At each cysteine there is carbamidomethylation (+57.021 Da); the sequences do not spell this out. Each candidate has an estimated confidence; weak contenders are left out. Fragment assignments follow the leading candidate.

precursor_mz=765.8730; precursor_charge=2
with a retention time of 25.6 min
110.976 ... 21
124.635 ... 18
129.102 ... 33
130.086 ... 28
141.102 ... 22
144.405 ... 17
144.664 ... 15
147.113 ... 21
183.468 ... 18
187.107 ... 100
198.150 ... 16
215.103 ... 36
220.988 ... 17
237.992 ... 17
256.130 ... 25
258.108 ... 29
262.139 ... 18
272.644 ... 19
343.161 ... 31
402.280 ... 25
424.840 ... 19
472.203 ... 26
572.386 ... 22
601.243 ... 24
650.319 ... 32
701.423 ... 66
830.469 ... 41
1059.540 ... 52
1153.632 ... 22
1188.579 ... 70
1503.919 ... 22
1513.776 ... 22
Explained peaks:
m/z 129.10: y1-H2O
m/z 130.09: y1-NH3
m/z 147.11: y1
m/z 187.11: a2
m/z 215.10: b2
m/z 258.11: internal QE
m/z 343.16: b3
m/z 402.28: y3
m/z 472.20: b4
m/z 572.39: y5
m/z 650.32: y11-NH3²⁺
m/z 701.42: y6
m/z 830.47: y7
m/z 1059.54: y9
m/z 1188.58: y10
Top hit: DVQENDEEAVRVK
ID confidence: 99%
Explained intensity: 65%; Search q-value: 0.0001; Protein match: Proteasome 26S subunit, non-ATPase 11b (PSMD11, A0A671XNT5); Species: Sparus aurata; Precursor neutral mass: 1529.731 Da; Residues whose order the peaks leave open: D1-V2, N5-D6, A9-V10, R11-V12

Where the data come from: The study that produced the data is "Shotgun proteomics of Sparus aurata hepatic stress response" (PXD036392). Species of origin: Sparus aurata. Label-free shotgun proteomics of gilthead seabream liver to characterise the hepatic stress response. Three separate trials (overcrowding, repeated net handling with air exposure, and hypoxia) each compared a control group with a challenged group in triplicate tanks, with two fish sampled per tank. The sample: material: liver; trial: overcrowding; time: 54 days. The digest was prepared with trypsin. Mass spectrometer: Q Exactive.